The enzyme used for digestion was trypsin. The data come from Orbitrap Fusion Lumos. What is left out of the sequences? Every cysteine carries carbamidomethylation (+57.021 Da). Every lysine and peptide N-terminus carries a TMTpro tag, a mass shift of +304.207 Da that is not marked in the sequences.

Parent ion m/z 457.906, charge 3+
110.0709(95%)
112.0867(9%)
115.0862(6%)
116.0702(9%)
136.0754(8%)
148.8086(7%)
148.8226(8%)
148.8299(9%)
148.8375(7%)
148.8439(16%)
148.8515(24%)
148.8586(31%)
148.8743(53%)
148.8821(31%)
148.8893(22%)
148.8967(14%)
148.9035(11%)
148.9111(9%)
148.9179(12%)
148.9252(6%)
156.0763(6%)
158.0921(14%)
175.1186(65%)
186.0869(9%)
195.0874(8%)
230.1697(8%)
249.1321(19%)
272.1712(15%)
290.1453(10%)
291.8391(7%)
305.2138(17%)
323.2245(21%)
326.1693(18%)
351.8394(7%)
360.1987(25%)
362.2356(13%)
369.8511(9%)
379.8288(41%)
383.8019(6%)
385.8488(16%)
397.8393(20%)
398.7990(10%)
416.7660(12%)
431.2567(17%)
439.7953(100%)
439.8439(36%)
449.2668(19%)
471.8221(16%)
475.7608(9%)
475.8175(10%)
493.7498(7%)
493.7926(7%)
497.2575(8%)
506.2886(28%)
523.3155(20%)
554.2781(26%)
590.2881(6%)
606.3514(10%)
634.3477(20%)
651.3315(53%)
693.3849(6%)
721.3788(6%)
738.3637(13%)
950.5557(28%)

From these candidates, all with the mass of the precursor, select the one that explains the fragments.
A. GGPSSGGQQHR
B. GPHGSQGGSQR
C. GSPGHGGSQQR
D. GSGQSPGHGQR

Which one? D, GSGQSPGHGQR. Matches (b and y ions) = 2 for A, 2 for B, 3 for C and 13 for D.

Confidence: firm, 99%
Ions assigned:
H immonium: 110.0709
R-NH3 immonium: 112.0867
y_1-NH3: 158.0921
y_1: 175.1186
y_4 2+: 249.1321
tag ion: 305.2138
y_6 2+: 326.1693
y_3: 360.1987
b_1: 362.2356
b_2-H2O: 431.2567
b_2: 449.2668
y_4: 497.2575
b_3: 506.2886
y_5: 554.2781
b_10-H2O 2+: 590.2881
a_4: 606.3514
b_4: 634.3477
y_6: 651.3315
a_5: 693.3849
b_5: 721.3788
y_7: 738.3637